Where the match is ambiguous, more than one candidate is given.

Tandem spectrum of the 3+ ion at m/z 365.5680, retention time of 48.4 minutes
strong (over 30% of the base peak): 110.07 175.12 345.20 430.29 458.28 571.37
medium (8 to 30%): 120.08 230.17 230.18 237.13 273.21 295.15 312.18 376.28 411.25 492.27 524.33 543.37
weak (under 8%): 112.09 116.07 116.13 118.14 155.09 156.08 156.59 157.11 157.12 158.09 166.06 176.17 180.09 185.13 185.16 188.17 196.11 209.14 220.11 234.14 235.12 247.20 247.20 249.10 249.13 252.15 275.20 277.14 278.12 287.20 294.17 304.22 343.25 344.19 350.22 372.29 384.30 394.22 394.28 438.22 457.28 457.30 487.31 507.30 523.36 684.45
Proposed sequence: (+229.16)-DLLLVHR 50% / (+229.16)-DILLVHR 50%
These differ only by I and L, which have the same mass.
Observed mass: 1093.682 Da
Explained peaks (top candidate): y1 (175.12) | y2 (312.18) | y2²⁺ (156.59) | y3 (411.25) | y4 (524.33) | b1 (345.20) | b2 (458.28) | b3 (571.37) | b4 (684.45) | y1-H2O (157.11) | y1-NH3 (158.09) | y2-H2O (294.17) | y2-NH3 (295.15) | y3-NH3 (394.22) | y4-NH3 (507.30) | a2 (430.29) | a3 (543.37) | int. VH-CO (209.14) | int. VH (237.13) | int. LVH (350.22) | imm H (110.07) | imm R-NH3 (112.09) | cleaved tag (230.17)

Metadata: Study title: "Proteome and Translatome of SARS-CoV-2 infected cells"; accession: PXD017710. The specimen is from Homo sapiens. Sample details: run type: fraction series; material: cells; fraction: 5. The sample was digested using trypsin. The spectra come from Q Exactive HF, and fragmentation was by HCD.